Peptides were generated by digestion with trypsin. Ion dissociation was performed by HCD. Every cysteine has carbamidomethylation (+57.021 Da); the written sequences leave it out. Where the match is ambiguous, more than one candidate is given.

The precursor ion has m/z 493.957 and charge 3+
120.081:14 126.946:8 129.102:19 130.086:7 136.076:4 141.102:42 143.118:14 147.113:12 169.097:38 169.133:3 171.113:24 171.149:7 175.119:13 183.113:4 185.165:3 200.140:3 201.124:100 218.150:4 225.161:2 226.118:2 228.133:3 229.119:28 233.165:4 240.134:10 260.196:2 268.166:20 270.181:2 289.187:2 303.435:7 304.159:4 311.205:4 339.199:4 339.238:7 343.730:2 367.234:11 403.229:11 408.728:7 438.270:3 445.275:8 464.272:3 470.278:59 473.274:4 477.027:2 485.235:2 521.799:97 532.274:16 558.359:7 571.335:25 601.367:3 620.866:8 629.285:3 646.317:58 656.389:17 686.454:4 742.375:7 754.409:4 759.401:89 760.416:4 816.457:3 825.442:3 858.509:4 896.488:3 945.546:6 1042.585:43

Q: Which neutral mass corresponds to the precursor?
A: Subtract 1.00728 from the m/z and multiply the result by 3: 1478.849 Da.

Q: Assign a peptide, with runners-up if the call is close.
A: APAVVPSGDKIGVAAK
Reliability: 0.99

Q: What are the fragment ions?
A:
y1: 147.113
y2: 218.150
y3: 289.187
y5: 445.275
y6: 558.359
y7: 686.454
y7++: 343.730
y9: 858.509
y10: 945.546
y10++: 473.274
y11: 1042.585
y11++: 521.799
y12++: 571.335
y13++: 620.866
y14++: 656.389
y15+++: 470.278
b2: 169.097
b3: 240.134
b4: 339.199
b5: 438.270
y1-H2O: 129.102
y1-NH3: 130.086
y2-H2O: 200.140
y2-NH3: 201.124
y10-H2O++: 464.272
a2: 141.102
a4: 311.205
AV-CO internal: 143.118
AV internal: 171.113
GVA internal: 228.133
PAV internal: 268.166
AVV internal: 270.181
PAVV internal: 367.234
PSGDK internal: 485.235